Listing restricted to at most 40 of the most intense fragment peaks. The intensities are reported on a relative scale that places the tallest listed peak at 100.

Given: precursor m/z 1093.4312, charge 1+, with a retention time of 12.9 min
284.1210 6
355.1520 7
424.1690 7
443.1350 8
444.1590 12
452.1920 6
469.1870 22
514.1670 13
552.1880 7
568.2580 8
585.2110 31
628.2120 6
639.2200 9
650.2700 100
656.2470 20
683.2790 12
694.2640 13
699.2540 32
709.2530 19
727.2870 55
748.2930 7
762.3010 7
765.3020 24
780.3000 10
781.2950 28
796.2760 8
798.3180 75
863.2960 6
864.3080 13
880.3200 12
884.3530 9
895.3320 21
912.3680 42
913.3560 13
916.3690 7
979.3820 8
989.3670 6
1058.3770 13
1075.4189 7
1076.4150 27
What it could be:
1. NVDDPDAANY - 0.99
Modified residues: none | Precursor error: -11.0 ppm | Explained intensity: 71% | Backbone bonds with an ion: 8 of 9 | Neutral mass: 1092.424 Da
Annotation: {"284.1210": "int PDA", "355.1520": "int PDAA", "443.1350": "int DDPD", "444.1590": "b_4", "639.2200": "b_6-NH3", "650.2700": "y_6", "656.2470": "b_6", "709.2530": "b_7-H2O", "727.2870": "b_7", "748.2930": "y_7-NH3", "765.3020": "y_7", "780.3000": "b_8-H2O", "781.2950": "b_8-NH3", "798.3180": "b_8", "863.2960": "y_8-NH3", "880.3200": "y_8", "884.3530": "a_9", "895.3320": "b_9-NH3", "912.3680": "b_9", "913.3560": "b_9+i", "979.3820": "y_9", "1075.4189": "parent-H2O", "1076.4150": "parent-NH3"}

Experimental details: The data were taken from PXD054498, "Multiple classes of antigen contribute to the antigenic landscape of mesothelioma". The sample derives from Homo sapiens. Conditions of this sample: material: pleural effusion cells; clinical group: epithelioid malignant pleural mesothelioma; extract: HLA class I peptides (W6/32 immunoprecipitation). No enzymatic digestion preceded the measurement of these peptides. The data come from Bruker Daltonics timsTOF series.